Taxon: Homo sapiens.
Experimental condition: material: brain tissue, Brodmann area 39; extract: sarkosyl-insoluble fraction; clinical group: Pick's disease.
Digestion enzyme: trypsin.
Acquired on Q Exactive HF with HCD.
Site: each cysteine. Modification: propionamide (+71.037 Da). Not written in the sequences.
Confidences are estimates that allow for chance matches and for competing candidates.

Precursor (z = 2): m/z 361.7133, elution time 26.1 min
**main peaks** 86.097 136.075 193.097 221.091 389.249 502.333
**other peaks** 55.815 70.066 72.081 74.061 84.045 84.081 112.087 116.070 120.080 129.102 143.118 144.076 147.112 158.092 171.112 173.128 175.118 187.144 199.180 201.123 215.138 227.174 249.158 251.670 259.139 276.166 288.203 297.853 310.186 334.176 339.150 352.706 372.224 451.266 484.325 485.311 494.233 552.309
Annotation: no assignments
Match: none found
Neutral mass: 721.412 Da